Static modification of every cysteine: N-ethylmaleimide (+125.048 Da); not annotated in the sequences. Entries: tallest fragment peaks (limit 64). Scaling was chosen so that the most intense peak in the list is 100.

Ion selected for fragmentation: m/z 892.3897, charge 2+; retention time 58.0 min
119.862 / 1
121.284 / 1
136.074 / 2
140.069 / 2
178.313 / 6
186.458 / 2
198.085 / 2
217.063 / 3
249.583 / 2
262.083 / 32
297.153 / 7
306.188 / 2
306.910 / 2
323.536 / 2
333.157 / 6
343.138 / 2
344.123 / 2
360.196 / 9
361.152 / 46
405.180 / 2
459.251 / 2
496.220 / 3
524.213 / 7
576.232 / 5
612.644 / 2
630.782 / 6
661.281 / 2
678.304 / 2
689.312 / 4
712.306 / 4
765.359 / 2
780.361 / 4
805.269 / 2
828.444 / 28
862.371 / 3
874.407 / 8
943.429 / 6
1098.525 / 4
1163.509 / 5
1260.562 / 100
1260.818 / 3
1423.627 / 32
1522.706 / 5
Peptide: M[Oxidation]NVYPGYYFTGDGAGR (99%)
Calculated monoisotopic mass: 1782.7672 Da | Precursor mass error: -1.3 ppm | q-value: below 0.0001 | Measured neutral mass: 1782.765 Da | Peptide ends: one end was not made by the enzyme
Assigned peaks:
360.196 y4
780.361 y8
943.429 y9
1163.509 y11
1260.562 y12
630.782 y12²⁺
1423.627 y13
712.306 y13²⁺
1522.706 y14
262.083 b2
361.152 b3
524.213 b4
678.304 b6
297.153 b3-CH4SO
343.138 b3-H2O
344.123 b3-NH3
333.157 a3
496.220 a4
136.074 imm. Y

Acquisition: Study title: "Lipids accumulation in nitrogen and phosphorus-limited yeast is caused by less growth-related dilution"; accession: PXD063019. Organisms in this study: Yarrowia lipolytica and Rhodotorula toruloides. Recorded for this sample: strain: IFO0880; material: cells; method: label-free data-dependent acquisition, Orbitrap Fusion Lumos. For digestion, trypsin was used. Fragmentation by HCD.